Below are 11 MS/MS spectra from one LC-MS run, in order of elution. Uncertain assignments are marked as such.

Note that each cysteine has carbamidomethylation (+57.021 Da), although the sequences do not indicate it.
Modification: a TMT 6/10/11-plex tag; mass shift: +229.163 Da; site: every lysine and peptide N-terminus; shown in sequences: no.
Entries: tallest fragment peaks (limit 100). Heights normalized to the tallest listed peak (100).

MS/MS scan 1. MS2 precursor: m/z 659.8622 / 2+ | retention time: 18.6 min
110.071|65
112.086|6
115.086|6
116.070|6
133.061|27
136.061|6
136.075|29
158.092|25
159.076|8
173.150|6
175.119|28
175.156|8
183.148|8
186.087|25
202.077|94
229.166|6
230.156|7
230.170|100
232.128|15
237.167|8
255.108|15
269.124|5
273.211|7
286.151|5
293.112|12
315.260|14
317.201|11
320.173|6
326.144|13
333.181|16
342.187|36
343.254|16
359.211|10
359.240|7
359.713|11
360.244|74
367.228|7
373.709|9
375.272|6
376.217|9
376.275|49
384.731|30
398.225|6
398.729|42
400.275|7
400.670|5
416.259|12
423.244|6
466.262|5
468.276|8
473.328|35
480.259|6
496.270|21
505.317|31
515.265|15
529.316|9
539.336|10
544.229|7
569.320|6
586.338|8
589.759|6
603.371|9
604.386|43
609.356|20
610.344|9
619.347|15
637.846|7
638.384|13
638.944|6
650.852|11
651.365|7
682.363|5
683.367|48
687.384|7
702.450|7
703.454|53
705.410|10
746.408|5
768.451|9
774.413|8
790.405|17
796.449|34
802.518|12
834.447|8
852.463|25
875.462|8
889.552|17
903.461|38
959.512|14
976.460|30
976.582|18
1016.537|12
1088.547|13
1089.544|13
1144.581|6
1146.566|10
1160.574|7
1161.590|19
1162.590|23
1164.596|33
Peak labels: 112.086 imm. R-NH3 | 158.092 y1-NH3 | 175.119 y1 | 230.170 whole tag | 286.151 y2-NH3 | 315.260 a1 | 343.254 b1 | 400.275 b2 | 416.259 y3 | 529.316 b3 | 586.338 b4 | 650.852 precursor-H2O^2 | 687.384 b5 | 774.413 b6 | 790.405 y7 | 875.462 a7 | 903.461 b7 | 976.460 y9 | 1016.537 b8
Candidate: IGEGTSEIQR
Estimated confidence: 90%

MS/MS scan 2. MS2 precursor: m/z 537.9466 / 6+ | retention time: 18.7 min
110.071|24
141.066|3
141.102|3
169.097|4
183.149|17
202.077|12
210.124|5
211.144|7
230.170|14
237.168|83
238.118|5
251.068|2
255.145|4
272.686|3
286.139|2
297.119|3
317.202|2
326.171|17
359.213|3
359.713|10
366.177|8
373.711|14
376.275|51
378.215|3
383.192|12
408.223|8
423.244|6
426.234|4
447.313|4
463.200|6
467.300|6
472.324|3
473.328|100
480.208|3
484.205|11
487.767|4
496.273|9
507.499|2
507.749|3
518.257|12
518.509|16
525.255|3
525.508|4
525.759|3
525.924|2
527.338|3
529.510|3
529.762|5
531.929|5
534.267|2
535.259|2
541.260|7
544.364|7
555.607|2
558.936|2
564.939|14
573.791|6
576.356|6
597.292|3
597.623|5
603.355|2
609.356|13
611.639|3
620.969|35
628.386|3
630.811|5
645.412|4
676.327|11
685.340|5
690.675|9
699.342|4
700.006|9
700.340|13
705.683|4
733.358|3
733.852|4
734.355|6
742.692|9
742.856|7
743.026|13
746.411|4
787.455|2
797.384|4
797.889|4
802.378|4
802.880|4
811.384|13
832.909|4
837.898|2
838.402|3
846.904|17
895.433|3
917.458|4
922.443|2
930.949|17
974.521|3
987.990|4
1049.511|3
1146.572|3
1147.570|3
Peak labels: 110.071 imm. H | 141.066 S[Dehydrated]A internal | 141.102 AP-CO internal | 169.097 AP internal | 183.149 PL-CO internal | 211.144 PL internal | 230.170 whole tag | 237.168 y2^2 | 238.118 APS[Dehydrated] internal | 272.686 y3^2 | 286.139 VEG internal | 326.171 PLD internal | 359.213 b1 | 366.177 HVE internal | 373.711 b4^2 | 376.275 y1 | 383.192 PLDG internal | 423.244 b5^2 | 473.328 y2 | 487.767 b6^2 | 496.273 b2 | 527.338 y3-NH3 | 534.267 PAPS[Dehydrated]AQ internal | 541.260 b12^3 | 544.364 y3 | 564.939 b13^3 | 573.791 b8^2 | 597.292 b14^3 | 597.623 b14^3 isotope | 609.356 b3 | 620.969 b15^3 | 630.811 b9^2 | 676.327 b17^3 | 699.342 b10^2 | 700.006 b18^3 | 700.340 b18^3 isotope | 733.852 b11-H2O^2 | 734.355 b11-H2O^2 isotope | 742.692 b19^3 | 742.856 b11^2 | 743.026 b19^3 isotope | 746.411 b4 | 787.455 y6 | 802.378 b12-H2O^2 | 802.880 b12-NH3^2 | 811.384 b12^2 | 837.898 b13-H2O^2 | 838.402 b13-H2O^2 isotope | 846.904 b13^2 | 895.433 b14^2 | 922.443 b15-NH3^2 | 930.949 b15^2 | 974.521 b6 | 1049.511 b18^2 | 1146.572 b8 | 1147.570 b8 isotope
Candidate: EHIHVEGDNHSHAPAPS[Dehydrated]AQPLDGAAPK
Estimated confidence: 85%

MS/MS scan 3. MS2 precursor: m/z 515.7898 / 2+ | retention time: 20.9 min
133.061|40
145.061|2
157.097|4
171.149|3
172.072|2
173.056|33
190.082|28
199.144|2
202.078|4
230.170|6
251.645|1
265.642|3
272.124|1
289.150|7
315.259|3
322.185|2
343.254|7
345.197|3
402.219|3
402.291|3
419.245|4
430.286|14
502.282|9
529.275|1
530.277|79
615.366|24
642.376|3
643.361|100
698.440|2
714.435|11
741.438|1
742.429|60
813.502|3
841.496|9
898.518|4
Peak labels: 133.061 y1 | 157.097 VG internal | 171.149 VV-CO internal | 172.072 y2-H2O | 173.056 y2-NH3 | 190.082 y2 | 199.144 VV internal | 230.170 whole tag | 272.124 y3-NH3 | 289.150 y3 | 345.197 b1 | 402.219 b2 | 502.282 a3 | 530.277 b3 | 615.366 a4 | 643.361 b4 | 714.435 a5 | 742.429 b5 | 813.502 a6 | 841.496 b6 | 898.518 b7
Candidate: DGQIVVGN
Estimated confidence: 99%

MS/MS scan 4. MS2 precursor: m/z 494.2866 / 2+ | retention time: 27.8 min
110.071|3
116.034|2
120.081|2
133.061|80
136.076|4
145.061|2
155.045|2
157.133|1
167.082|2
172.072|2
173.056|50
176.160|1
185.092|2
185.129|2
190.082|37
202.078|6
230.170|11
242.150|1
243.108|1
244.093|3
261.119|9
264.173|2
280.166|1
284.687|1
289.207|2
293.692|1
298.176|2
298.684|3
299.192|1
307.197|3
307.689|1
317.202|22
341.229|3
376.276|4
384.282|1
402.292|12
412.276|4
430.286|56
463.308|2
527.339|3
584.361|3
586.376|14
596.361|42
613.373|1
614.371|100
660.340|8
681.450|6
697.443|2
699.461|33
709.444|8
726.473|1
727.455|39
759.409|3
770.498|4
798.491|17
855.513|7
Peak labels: 116.034 y1-NH3 | 133.061 y1 | 157.133 IA-CO internal | 167.082 PS-H2O internal | 172.072 y2-H2O | 173.056 y2-NH3 | 185.092 PS internal | 185.129 IA internal | 190.082 y2 | 230.170 whole tag | 242.150 IAG internal | 243.108 y3-H2O | 244.093 y3-NH3 | 261.119 y3 | 280.166 LPS-H2O internal | 289.207 a1 | 298.176 LPS internal | 317.202 b1 | 402.292 a2 | 412.276 b2-H2O | 430.286 b2 | 527.339 b3 | 586.376 a4 | 596.361 b4-H2O | 614.371 b4 | 699.461 a5 | 709.444 b5-H2O | 727.455 b5 | 770.498 a6 | 798.491 b6 | 855.513 b7
Candidate: SLPSIAGN
Estimated confidence: 99%

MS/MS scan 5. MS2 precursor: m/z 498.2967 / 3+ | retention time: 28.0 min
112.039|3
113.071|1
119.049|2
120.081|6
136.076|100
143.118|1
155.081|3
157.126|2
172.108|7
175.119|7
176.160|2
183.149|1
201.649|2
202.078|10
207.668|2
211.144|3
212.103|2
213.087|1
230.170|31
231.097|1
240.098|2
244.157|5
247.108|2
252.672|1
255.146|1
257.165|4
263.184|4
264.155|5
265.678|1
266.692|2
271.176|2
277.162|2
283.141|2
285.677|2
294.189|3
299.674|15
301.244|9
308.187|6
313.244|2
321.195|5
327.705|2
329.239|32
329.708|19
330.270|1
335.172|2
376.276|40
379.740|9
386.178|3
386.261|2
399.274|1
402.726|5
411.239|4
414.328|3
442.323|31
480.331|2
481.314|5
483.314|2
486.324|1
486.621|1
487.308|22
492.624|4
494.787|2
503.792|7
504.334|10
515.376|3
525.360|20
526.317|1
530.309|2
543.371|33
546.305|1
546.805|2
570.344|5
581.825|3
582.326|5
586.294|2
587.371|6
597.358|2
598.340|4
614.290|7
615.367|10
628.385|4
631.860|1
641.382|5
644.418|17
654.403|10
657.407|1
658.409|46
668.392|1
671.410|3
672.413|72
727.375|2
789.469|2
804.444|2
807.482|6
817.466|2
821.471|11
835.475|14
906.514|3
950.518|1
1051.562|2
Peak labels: 136.076 imm. Y | 155.081 AT[Dehydrated] internal | 212.103 T[Dehydrated]Q internal | 213.087 TE-H2O internal | 230.170 whole tag | 231.097 TE internal | 244.157 y2-NH3^2 | 252.672 y2^2 | 283.141 AT[Dehydrated]Q internal | 285.677 y3-NH3^2 | 294.189 y3^2 | 301.244 a1 | 321.195 y4-NH3^2 | 329.239 b1 | 329.708 y4^2 | 376.276 y1 | 402.726 y5-NH3^2 | 411.239 y5^2 | 414.328 a2 | 442.323 b2 | 486.324 y2-H2O | 487.308 y2-NH3 | 492.624 precursor-NH3^3 | 504.334 y2 | 515.376 a3 | 525.360 b3-H2O | 543.371 b3 | 570.344 y3-NH3 | 587.371 y3 | 641.382 y4-NH3 | 644.418 a4 | 654.403 b4-H2O | 658.409 y4 | 672.413 b4 | 804.444 y5-NH3 | 807.482 a5 | 817.466 b5-H2O | 821.471 y5 | 835.475 b5 | 906.514 b6 | 950.518 y6 | 1051.562 y7
Candidate: VITEYAT[Dehydrated]QK
Estimated confidence: 90%

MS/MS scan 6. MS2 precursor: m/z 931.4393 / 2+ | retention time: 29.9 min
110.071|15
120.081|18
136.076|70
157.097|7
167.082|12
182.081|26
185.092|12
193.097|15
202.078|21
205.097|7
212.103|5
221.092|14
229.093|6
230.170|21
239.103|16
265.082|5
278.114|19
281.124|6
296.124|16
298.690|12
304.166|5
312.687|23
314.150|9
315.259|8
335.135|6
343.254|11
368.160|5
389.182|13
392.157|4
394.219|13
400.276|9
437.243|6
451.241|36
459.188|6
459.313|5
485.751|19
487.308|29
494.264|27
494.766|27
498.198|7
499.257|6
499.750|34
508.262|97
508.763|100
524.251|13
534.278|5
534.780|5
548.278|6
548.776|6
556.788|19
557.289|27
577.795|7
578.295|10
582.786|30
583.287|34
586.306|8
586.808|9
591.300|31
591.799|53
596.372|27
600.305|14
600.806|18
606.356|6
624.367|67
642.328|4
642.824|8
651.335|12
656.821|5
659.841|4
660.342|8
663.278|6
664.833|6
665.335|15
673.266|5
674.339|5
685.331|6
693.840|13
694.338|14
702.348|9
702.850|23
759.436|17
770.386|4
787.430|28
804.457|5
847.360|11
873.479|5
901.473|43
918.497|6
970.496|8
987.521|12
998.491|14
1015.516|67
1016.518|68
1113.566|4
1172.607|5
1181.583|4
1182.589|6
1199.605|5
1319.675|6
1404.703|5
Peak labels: 110.071 imm. H | 120.081 imm. F | 136.076 imm. Y | 157.097 PS-CO internal | 167.082 PS-H2O internal | 182.081 y1 | 185.092 PS internal | 205.097 FG internal | 212.103 NP internal | 221.092 y2-H2O | 229.093 NN internal | 230.170 whole tag | 239.103 y2 | 278.114 y3-H2O | 296.124 y3 | 315.259 a1 | 335.135 GYGG internal | 343.254 b1 | 368.160 FGY internal | 389.182 PSFG internal | 392.157 YNN internal | 400.276 b2 | 459.188 y4 | 459.313 a3 | 487.308 b3 | 499.257 b7-H2O^2 | 499.750 b7-NH3^2 | 508.262 b7^2 | 508.763 b7^2 isotope | 548.278 b8-NH3^2 | 548.776 b8-NH3^2 isotope | 556.788 b8^2 | 591.300 b9-H2O^2 | 596.372 a4 | 600.305 b9^2 | 600.806 b9^2 isotope | 606.356 b4-H2O | 624.367 b4 | 663.278 y6 | 664.833 b10-H2O^2 | 693.840 b11-NH3^2 | 694.338 b11-NH3^2 isotope | 702.348 b11^2 | 759.436 a5 | 787.430 b5 | 847.360 y8 | 873.479 a6 | 901.473 b6 | 987.521 a7 | 998.491 b7-NH3 | 1015.516 b7 | 1016.518 b7 isotope | 1181.583 b9-H2O | 1182.589 b9-H2O isotope | 1199.605 b9
Candidate: IGSHYNNPSFGYGGY
Estimated confidence: 99%

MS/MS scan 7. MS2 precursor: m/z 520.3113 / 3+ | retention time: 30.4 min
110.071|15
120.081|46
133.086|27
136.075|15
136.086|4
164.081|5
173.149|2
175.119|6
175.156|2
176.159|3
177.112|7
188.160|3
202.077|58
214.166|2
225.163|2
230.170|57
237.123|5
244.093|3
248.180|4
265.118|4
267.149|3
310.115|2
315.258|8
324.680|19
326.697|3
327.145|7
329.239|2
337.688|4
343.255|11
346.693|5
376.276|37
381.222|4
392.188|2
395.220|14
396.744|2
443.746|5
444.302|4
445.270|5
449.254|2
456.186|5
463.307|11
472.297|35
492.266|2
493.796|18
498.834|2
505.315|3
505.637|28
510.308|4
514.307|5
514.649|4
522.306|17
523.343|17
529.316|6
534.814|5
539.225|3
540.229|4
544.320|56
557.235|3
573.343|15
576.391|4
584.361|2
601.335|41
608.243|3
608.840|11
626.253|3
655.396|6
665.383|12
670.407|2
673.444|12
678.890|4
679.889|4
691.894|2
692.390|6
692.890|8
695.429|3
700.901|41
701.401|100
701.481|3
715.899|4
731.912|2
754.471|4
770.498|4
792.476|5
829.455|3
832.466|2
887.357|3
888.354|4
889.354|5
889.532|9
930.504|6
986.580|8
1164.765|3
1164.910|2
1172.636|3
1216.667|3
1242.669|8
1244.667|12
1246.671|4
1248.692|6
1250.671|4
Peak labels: nothing assigned
Candidate: none found

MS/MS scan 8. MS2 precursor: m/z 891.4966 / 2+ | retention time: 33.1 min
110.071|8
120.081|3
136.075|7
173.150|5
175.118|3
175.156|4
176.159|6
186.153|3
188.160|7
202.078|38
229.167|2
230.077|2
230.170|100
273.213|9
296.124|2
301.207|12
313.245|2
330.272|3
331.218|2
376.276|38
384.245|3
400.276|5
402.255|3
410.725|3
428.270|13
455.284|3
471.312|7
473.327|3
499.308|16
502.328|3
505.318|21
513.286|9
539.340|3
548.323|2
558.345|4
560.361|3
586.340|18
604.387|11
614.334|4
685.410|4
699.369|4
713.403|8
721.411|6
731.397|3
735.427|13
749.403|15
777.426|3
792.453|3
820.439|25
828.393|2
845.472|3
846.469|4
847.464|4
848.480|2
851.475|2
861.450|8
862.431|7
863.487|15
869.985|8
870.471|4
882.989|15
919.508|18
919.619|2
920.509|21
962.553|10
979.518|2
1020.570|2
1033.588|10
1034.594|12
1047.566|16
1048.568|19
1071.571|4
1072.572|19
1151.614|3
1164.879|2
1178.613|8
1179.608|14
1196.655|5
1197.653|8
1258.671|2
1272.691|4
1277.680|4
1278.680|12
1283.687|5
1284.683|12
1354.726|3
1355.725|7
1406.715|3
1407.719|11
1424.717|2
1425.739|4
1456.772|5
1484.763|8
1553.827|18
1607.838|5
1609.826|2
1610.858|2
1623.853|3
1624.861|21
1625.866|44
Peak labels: 136.075 imm. Y | 230.170 whole tag | 376.276 y1 | 400.276 a2 | 428.270 b2 | 471.312 a3 | 499.308 b3 | 505.318 y2 | 558.345 a4 | 586.340 b4 | 604.387 y3 | 721.411 a5 | 731.397 b5-H2O | 735.427 y4 | 749.403 b5 | 820.439 b6 | 845.472 y5-H2O | 863.487 y5 | 882.989 precursor-NH3^2 | 919.508 b7 | 920.509 b7 isotope | 962.553 y6 | 1033.588 y7 | 1034.594 y7 isotope | 1047.566 b8 | 1048.568 b8 isotope | 1178.613 b9 | 1196.655 y8 | 1277.680 b10 | 1283.687 y9 | 1354.726 y10 | 1406.715 b11
Candidate: PTASYAVQMVEK
Estimated confidence: 99%

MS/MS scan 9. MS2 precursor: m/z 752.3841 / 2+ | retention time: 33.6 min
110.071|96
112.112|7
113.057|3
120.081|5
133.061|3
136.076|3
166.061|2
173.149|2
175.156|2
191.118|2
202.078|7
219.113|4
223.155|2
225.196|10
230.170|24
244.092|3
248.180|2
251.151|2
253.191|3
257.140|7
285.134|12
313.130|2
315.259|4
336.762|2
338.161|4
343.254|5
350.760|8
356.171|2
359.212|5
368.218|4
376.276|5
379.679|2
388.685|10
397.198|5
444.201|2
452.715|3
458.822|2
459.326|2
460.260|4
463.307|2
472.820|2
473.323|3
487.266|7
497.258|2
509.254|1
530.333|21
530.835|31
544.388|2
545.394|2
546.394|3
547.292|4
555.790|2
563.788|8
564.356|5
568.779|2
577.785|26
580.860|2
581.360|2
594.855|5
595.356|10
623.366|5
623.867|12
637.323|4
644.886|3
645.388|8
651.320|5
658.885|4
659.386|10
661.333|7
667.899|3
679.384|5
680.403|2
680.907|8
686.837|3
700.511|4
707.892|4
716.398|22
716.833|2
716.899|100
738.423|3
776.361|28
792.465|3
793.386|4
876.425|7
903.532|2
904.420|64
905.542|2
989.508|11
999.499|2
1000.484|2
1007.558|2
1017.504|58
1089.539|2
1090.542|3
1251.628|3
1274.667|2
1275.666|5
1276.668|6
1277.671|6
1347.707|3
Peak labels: 110.071 imm. H | 120.081 imm. F | 230.170 whole tag | 356.171 HFA internal | 359.212 b1 | 460.260 b2 | 487.266 y4 | 547.292 b3 | 568.779 b8-H2O^2 | 577.785 b8^2 | 651.320 b9^2 | 661.333 b4 | 686.837 b10^2 | 776.361 b5 | 876.425 a6 | 904.420 b6 | 989.508 a7 | 999.499 b7-H2O | 1000.484 b7-NH3 | 1017.504 b7
Candidate: ETSNDQIHFAL
Estimated confidence: 99%

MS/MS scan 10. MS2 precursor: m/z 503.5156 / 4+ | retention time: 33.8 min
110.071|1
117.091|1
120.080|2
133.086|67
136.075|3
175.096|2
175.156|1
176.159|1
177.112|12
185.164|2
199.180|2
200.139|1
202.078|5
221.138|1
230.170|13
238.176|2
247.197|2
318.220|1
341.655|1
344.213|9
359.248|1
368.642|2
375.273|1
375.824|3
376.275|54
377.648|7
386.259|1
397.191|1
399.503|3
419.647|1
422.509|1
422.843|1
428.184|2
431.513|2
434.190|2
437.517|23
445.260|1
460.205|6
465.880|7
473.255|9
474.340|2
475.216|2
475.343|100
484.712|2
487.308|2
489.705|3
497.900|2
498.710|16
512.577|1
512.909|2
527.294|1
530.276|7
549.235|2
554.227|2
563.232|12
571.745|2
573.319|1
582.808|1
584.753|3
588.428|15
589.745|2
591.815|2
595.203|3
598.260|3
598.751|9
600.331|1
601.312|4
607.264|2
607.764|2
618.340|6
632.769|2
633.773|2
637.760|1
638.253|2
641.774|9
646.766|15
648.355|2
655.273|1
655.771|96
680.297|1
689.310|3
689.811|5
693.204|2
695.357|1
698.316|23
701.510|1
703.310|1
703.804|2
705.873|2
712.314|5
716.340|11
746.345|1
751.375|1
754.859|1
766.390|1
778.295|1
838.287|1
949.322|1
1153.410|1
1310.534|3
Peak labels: nothing assigned
Candidate: unknown

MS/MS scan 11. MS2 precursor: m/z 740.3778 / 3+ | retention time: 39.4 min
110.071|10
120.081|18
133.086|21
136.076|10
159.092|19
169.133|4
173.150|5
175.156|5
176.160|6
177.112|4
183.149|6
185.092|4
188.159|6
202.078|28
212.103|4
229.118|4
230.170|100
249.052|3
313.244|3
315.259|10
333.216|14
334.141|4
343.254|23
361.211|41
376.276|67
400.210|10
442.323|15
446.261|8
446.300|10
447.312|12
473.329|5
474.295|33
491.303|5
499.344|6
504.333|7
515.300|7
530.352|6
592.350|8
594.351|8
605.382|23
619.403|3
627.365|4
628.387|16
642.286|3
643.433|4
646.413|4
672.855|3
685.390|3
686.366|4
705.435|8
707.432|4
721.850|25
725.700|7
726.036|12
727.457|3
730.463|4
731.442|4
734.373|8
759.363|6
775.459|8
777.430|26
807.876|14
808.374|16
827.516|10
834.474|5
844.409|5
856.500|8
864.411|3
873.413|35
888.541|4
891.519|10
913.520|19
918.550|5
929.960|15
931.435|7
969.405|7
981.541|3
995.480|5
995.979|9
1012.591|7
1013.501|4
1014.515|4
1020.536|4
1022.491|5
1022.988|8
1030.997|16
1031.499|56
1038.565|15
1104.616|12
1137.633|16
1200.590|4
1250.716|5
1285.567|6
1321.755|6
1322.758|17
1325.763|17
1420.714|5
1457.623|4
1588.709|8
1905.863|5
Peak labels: 120.081 imm. F | 159.092 imm. W | 230.170 whole tag | 333.216 a1 | 361.211 b1 | 376.276 y1 | 400.210 y5^2 | 446.300 a2 | 474.295 b2 | 504.333 y2 | 605.382 y3 | 685.390 b4 | 734.373 precursor-H2O^3 | 759.363 y11-NH3^2 | 864.411 y13-H2O^2 | 873.413 y13^2 | 929.960 y14^2 | 1013.501 y7 | 1020.536 b7 | 1420.714 b10
Candidate: MLPNTSFWVDGDTQK and a sodium ion in place of a proton (+21.982 Da), position not fixed by the fragments
Estimated confidence: 90%

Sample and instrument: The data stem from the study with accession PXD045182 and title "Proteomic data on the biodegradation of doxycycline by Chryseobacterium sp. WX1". The sample was taken from Chryseobacterium sp. P567. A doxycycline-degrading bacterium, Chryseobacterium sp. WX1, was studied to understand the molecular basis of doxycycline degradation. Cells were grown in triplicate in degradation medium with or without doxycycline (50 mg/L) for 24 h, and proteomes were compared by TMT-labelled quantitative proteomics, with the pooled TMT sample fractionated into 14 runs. Experimental condition: strain: WX1; material: cells; time: 24 h; medium: doxycycline degradation medium. Enzyme: trypsin. Setup: Orbitrap Exploris 480, HCD.